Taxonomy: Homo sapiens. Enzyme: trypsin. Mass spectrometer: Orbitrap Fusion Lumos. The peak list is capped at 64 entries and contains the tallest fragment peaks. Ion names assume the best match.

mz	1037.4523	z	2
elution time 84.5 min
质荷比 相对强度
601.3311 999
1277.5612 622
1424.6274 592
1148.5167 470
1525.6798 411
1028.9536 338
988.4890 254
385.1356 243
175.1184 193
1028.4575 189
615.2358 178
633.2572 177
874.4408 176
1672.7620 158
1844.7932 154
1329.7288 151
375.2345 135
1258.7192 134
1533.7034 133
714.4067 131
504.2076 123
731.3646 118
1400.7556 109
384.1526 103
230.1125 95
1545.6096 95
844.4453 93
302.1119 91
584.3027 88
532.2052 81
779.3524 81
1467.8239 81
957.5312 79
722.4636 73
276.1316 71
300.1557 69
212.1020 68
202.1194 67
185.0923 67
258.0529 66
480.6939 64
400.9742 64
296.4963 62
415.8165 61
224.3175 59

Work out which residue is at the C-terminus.
Residue: arginine (R).

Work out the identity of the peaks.
175.1184 (y1); 375.2345 (y3); 601.3311 (y5); 714.4067 (y6); 874.4408 (y7); 988.4890 (y8); 1148.5167 (y9); 1277.5612 (y10); 1424.6274 (y11); 1525.6798 (y12); 1672.7620 (y13); 1844.7932 (y15); 230.1125 (b2); 584.3027 (y5-17); 212.1020 (b2-18); 384.1526 (b4-18); 385.1356 (b4-17); 532.2052 (b5-17); 633.2572 (b6-17); 202.1194 (a2); 1028.4575 (precursor-18^2+); 1028.9536 (precursor-17^2+)

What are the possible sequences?
QTGDFTFEC[Carbamidomethyl]NC[Carbamidomethyl]LPETVR
Estimated confidence: 99%
Next best: none in contention

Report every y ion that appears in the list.
y1, y3, y5, y6, y7, y8, y9, y10, y11, y12, y13 and y15.

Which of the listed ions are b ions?
b2.

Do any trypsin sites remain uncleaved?
It has none.

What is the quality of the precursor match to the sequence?
m/z calculated: 1037.4539. Resulting error: -1.5 ppm.